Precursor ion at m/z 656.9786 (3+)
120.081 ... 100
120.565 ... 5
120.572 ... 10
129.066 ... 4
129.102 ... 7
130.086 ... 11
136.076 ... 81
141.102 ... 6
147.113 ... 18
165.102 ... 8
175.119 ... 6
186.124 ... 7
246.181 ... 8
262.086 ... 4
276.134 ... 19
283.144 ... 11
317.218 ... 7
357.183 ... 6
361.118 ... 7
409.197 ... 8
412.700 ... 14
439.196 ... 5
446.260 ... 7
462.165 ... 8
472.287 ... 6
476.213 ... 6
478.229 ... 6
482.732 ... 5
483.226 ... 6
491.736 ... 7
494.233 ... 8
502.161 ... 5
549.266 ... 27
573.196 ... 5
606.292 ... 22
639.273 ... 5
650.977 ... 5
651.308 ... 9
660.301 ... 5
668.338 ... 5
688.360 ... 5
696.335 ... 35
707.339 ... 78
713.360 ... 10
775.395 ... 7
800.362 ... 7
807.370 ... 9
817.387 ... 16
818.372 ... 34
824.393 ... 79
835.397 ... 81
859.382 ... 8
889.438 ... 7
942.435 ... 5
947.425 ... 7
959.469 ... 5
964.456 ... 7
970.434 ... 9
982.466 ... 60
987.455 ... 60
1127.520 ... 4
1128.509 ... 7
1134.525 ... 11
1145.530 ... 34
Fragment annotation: y1 (147.113); y2 (246.181); y3 (317.218); y4 (446.260); y5 (606.292); y6 (707.339); y7 (835.397); y8 (982.466); y8(2+) (491.736); y9 (1145.530); b3 (478.229); b4 (549.266); b5 (696.335); b6 (824.393); b6(2+) (412.700); b7 (987.455); b7(2+) (494.233); b8 (1134.525); y1-H2O (129.102); y1-NH3 (130.086); y7-H2O (817.387); y7-NH3 (818.372); y7-H2O(2+) (409.197); y8-H2O (964.456); y8-H2O(2+) (482.732); y8-NH3(2+) (483.226); y9-H2O (1127.520); y9-NH3 (1128.509); b6-NH3 (807.370); b7-NH3 (970.434); a5 (668.338); p-H2O(3+) (650.977); int(TC[Carbamidomethyl]) (262.086); int(FQ) (276.134); int(C[Carbamidomethyl]EA) (361.118); int(FQY) (439.196); int(TC[Carbamidomethyl]EA) (462.165); int(EAFQ) (476.213); immonium F (120.081); immonium Y (136.076); p-H2O(3+) M+1 (651.308)
Suggested sequence: K[Carbamidomethyl]YEAFQYFQTC[Carbamidomethyl]EAVK (0.60); or [Carbamidomethyl]-KYEAFQYFQTC[Carbamidomethyl]EAVK (0.25)
The site of the modification is ambiguous.
Protein match: Mitotic chromosome and X-chromosome-associated protein mix-1 (mix-1, Q09591); Location: 234-248; Neutral mass: 1967.914 Da

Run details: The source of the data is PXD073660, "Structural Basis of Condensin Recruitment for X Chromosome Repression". Organism(s): Caenorhabditis elegans. Experimental condition: treatment: BS3 cross-linking; dose: 0.5 mM BS3; extract: in-gel trypsin digest of cross-linked bands. The protease used was trypsin. Instrument of acquisition: Orbitrap Ascend.